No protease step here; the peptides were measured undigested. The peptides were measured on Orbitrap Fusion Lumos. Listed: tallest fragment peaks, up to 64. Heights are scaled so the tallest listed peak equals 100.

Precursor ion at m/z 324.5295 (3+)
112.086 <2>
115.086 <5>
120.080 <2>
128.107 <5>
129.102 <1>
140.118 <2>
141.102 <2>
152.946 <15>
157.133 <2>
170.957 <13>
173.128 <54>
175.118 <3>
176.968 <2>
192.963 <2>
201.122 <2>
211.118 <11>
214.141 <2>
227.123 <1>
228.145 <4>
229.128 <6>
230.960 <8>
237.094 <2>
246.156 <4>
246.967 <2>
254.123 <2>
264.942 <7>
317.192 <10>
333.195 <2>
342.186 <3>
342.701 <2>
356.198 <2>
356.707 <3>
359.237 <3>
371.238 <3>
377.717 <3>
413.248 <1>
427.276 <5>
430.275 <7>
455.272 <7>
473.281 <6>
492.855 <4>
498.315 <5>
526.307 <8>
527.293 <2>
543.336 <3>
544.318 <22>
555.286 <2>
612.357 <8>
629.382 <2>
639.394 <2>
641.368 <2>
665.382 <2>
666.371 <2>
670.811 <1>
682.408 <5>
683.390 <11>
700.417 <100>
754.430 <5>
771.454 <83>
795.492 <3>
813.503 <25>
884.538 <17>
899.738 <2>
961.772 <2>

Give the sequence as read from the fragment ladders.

A precursor at m/z 324.5295 with charge 3+ means a neutral mass of 970.567 Da.

y series, C-terminal residue first, counted from water plus a proton (19.018):
y2 246.156: +227.138 = a gap consistent with A + R, or L/I + N, or Q + V
y3 317.192: +71.036 = A
y4 430.275: +113.083 = L/I
y5 544.318: +114.043 = N
y6 700.417: +156.099 = R
y7 771.454: +71.037 = A
y8 884.538: +113.084 = L/I
From the end of the y ladder to the whole peptide (MH+): 87.04 = S

Putting the steps together: SLARNLA[gap 227.138]. This is not a full sequence. Mass does not tell L from I, so L stands for either.

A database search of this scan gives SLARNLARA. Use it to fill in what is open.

The gap of 227.138 is RA, calculated 227.138.
The peptide's calculated mass is 970.567 Da.

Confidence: secure
Fragment assignments: 700.417 [y6] | 771.454 [y7] | 173.128 [a2] | 544.318 [y5] | 884.538 [y8] | 683.390 [y6-17] | 317.192 [y3] | 430.275 [y4] | 455.272 [int LARN] | 229.128 [y2-17] | 754.430 [y7-17] | 228.145 [y2-18] | 246.156 [y2] | 342.186 [int ARN] | 377.717 [y7-17(2+)] | 201.122 [b2] | 112.086 [imm R-17] | 527.293 [y5-17] | 413.248 [y4-17]